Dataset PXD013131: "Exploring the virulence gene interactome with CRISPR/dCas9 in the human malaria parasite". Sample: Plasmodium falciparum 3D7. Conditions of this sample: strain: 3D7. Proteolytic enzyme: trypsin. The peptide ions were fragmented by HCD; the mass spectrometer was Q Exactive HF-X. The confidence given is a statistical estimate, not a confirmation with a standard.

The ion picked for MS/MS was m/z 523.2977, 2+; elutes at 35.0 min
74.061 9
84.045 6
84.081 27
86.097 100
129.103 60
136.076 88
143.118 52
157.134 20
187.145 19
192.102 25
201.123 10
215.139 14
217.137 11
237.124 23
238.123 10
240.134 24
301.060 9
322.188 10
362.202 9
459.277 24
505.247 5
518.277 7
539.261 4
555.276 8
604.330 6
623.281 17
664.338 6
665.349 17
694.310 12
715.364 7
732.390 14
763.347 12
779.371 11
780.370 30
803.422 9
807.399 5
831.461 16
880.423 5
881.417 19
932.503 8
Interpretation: ITVQEISQK
P(correct): 99%
Modifications: none
Molecular formula: C45H80N12O16
Error: -0.6 ppm
Explained intensity: 38%
Bonds covered: 5 of 8
Protein match: DNA-directed RNA polymerase subunit beta (PF3D7_0215700, O96236)
What each peak is:
86.097,L/I immonium
129.103,y1-18
84.081,K-17 immonium
187.145,a2
831.461,y7
215.139,b2
732.390,y6
74.061,T immonium
362.202,y3
932.503,y8
715.364,y6-17
604.330,y5
84.045,E-18 immonium